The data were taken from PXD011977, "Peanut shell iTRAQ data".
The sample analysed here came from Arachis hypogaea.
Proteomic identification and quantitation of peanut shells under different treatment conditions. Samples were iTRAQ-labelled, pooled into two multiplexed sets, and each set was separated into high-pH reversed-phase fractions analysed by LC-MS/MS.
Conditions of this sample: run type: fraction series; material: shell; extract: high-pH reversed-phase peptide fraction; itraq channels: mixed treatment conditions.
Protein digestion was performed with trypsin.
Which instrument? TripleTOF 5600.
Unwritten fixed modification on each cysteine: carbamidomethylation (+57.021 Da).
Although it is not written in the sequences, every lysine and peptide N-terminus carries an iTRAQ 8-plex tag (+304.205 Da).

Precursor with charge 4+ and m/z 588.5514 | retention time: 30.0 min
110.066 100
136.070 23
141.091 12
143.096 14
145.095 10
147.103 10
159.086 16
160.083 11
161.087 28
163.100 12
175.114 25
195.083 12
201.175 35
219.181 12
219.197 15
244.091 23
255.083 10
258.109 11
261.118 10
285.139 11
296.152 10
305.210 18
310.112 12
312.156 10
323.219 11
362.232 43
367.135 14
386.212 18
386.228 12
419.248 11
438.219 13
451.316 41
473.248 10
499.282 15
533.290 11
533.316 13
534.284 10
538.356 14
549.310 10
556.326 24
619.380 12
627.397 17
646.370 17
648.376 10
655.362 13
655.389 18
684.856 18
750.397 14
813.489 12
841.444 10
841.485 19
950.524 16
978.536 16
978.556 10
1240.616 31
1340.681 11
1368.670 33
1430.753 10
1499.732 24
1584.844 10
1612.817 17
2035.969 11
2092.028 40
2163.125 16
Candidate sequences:
1. GHGVWHFDQMLLHGDGVAA 90%
Theoretical neutral mass: 2350.1584 Da
Precursor error: +7.7 ppm
Explained intensity: 27%
Bond coverage: 10 of 18
Measured neutral mass: 2350.176 Da
Explained peaks:
110.066 100 ?
136.070 23 ?
141.091 12 ?
143.096 14 ?
145.095 10 ?
147.103 10 ?
159.086 16 ?
160.083 11 ?
161.087 28 ?
163.100 12 ?
175.114 25 ?
195.083 12 ?
201.175 35 ?
219.181 12 ?
219.197 15 ?
244.091 23 ?
255.083 10 ?
258.109 11 ?
261.118 10 ?
285.139 11 ?
296.152 10 ?
305.210 18 ?
310.112 12 ?
312.156 10 ?
323.219 11 ?
362.232 43 b1
367.135 14 ?
386.212 18 ?
386.228 12 ?
419.248 11 ?
438.219 13 ?
451.316 41 ?
473.248 10 ?
499.282 15 ?
533.290 11 ?
533.316 13 ?
534.284 10 ?
538.356 14 ?
549.310 10 ?
556.326 24 b3
619.380 12 ?
627.397 17 a4
646.370 17 ?
648.376 10 ?
655.362 13 ?
655.389 18 b4
684.856 18 b9^2
750.397 14 ?
813.489 12 ?
841.444 10 ?
841.485 19 b5
950.524 16 ?
978.536 16 b6
978.556 10 ?
1240.616 31 b8
1340.681 11 ?
1368.670 33 b9
1430.753 10 ?
1499.732 24 b10
1584.844 10 ?
1612.817 17 b11
2035.969 11 ?
2092.028 40 b16
2163.125 16 ?